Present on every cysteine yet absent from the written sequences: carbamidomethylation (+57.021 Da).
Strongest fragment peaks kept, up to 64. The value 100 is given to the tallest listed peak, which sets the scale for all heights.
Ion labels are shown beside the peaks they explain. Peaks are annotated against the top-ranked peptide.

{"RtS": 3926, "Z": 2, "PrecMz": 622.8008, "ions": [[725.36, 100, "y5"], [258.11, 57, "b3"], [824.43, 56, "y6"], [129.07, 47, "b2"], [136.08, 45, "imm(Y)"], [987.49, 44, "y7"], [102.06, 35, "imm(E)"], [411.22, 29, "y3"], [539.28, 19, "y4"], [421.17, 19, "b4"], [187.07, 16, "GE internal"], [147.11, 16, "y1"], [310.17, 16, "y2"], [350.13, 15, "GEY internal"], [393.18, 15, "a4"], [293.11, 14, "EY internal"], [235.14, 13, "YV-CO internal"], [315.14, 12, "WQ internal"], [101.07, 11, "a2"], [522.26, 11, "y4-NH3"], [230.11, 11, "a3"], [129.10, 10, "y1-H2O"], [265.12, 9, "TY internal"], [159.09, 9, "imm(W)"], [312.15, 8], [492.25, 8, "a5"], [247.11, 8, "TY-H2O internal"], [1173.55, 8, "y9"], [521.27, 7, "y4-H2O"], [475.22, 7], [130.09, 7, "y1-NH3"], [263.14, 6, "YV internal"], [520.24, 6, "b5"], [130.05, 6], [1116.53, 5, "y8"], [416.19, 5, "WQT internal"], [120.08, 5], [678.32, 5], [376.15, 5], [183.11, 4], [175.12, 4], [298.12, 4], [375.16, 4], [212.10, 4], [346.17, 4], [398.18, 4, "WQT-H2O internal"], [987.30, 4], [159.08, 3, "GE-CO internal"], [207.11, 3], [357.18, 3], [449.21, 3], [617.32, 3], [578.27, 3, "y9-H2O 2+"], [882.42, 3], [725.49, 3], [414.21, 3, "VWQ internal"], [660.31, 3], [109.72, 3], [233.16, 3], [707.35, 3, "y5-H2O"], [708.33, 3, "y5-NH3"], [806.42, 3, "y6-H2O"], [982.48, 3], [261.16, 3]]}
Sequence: AGEYVWQTYK
Confidence: 99%
PTMs: none
Chemical formula: C59H81N13O17
Mass error: -0.2 ppm
Share of listed intensity explained: 88%
Bond coverage: 9 of 9
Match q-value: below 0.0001
Observed mass: 1243.587 Da

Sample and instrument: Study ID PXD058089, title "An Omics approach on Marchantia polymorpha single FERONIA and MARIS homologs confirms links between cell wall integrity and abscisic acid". The sample is from Marchantia polymorpha. Sample details: run type: fraction series; material: thallus with rhizoids; pooled conditions: Tak-1, Tak-2, Mpfer-1, Mpmri-1; extract: strong cation exchange fractionation; fraction: SCX fraction 8. Proteolytic enzyme: trypsin. The measurements used Q Exactive Plus as the mass spectrometer and HCD for fragmentation.